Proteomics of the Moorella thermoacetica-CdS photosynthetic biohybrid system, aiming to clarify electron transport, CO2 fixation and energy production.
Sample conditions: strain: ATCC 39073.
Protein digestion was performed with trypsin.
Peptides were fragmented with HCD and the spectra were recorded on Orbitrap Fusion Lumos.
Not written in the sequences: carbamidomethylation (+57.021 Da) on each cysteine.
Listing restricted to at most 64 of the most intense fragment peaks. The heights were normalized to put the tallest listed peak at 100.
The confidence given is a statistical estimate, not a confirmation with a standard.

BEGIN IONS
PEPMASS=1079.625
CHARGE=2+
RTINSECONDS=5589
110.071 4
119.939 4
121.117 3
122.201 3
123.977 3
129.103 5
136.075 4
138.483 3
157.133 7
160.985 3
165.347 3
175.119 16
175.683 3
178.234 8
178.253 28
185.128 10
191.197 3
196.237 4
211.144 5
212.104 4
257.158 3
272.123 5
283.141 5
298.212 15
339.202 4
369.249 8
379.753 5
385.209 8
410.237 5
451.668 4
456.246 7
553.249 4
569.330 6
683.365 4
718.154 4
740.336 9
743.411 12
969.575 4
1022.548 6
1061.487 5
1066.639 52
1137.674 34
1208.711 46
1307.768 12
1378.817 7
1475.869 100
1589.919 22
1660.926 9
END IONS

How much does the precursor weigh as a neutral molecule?
The value is 2157.235 Da, the product of (m/z − 1.00728) and 2.

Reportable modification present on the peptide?
Negative.

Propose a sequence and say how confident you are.
AILAEANPAVAAPLIGVGGANLR, probability 99%

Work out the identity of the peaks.
a2 at 157.133, y1 at 175.119, b2 at 185.128, int PL at 211.144, int NP at 212.104, int AEA at 272.123, int ANP at 283.141, b3 at 298.212, int PAVA at 339.202, b4 at 369.249, int LAEA at 385.209, int PAVAA at 410.237, b6 at 569.330, b7 at 683.365, y8 at 743.411, y10 at 969.575, y11 at 1066.639, y12 at 1137.674, y13 at 1208.711, y14 at 1307.768, y15 at 1378.817, y16 at 1475.869, y17 at 1589.919, y18 at 1660.926

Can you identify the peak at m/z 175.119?
The annotation at m/z 175.119 is y1, which stands for the last residue (R), charge 1+.

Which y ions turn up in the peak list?
y1, y8, y10, y11, y12, y13, y14, y15, y16, y17 and y18.

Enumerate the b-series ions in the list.
b2, b3, b4, b6 and b7.